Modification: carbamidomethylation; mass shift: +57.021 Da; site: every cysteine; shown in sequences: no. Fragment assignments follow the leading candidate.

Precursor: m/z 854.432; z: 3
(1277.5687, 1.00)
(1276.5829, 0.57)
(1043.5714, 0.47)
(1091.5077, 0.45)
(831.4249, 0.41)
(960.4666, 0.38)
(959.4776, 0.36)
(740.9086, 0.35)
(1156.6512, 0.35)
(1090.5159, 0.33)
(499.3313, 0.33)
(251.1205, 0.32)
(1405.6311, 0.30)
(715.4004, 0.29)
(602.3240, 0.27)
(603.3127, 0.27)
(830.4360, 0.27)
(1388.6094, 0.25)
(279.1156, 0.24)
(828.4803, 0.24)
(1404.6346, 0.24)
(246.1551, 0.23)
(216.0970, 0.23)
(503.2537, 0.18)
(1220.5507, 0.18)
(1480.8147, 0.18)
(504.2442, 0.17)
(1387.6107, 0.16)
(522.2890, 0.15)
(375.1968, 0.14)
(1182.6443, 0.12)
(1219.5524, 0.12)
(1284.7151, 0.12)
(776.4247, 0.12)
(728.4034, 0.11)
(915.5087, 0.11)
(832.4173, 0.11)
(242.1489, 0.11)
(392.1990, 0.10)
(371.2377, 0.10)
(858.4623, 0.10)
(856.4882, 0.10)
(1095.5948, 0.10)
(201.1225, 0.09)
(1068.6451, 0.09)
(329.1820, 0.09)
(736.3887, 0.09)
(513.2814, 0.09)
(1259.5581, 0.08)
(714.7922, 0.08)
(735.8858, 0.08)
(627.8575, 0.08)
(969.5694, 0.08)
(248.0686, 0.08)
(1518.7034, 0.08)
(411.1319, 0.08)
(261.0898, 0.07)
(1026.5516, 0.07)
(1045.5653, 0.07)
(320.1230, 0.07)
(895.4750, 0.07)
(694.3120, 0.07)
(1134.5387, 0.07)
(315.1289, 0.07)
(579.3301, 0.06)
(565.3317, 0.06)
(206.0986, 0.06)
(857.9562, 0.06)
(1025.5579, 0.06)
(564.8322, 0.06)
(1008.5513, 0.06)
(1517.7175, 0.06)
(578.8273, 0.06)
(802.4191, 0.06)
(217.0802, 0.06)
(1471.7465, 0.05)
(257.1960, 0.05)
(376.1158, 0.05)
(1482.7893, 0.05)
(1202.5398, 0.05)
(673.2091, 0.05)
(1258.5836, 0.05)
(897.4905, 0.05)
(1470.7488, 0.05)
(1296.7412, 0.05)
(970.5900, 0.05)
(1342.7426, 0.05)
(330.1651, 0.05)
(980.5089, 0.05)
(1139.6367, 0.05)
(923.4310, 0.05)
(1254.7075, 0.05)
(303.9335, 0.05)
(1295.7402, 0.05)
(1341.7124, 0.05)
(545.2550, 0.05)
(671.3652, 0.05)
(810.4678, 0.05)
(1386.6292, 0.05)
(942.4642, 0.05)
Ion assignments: 246.16 [y2 +AR], 375.20 [y3 +E], 503.25 [y4 +Q], 602.32 [y5 +V], 830.44 [y7 +DI], 959.48 [y8 +E], 1090.52 [y9 +M], 1219.55 [y10 +E], 1276.58 [y11 +G], 1404.63 [y12 +Q], 1517.72 [y13 +I], 257.20 [b2 +KK], 499.33 [b4 +LE], 715.40 [b6 +TD], 828.48 [b7 +I], 915.51 [b8 +S], 1043.57 [b9 +Q], 522.29 [b9++], 1156.65 [b10 +I], 578.83 [b10++], 1284.72 [b11 +Q], 1341.71 [b12 +G], 671.37 [b12++], 735.89 [b13++ +E], 923.43 [b16++ +MED], 942.46 [y8-NH3], 1202.54 [y10-NH3], 1258.58 [y11-H2O], 1259.56 [y11-NH3], 1386.63 [y12-H2O], 1387.61 [y12-NH3], 694.31 [y12-NH3++], 810.47 [b7-H2O], 897.49 [b8-H2O], 1025.56 [b9-H2O], 1026.55 [b9-NH3], 513.28 [b9-H2O++], 1139.64 [b10-NH3], 201.12 [int IS], 216.10 [int SQ], 217.08 [int TD], 242.15 [int QI], 261.09 [int EM], 315.13 [int QGE], 329.18 [int ISQ], 330.17 [int TDI], 376.12 [int MED], 579.33 [b10++ M+1], 736.39 [b13++ M+1], 1220.55 [y10 M+1], 1388.61 [y12-NH3 M+1], 1405.63 [y12 M+1]
Match: KKLETDISQIQGEMEDIVQEAR via the M+1 peak [0.90]
Chemical formula: C107H182N30O40S | Monoisotopic mass: 2559.2850 Da | Bond coverage: 17 of 21 | Precursor neutral mass: 2560.274 Da (M+1 peak)

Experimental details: organism=Mus musculus. Protease for the digest: trypsin. Fragmentation by HCD; spectra measured on Q Exactive HF.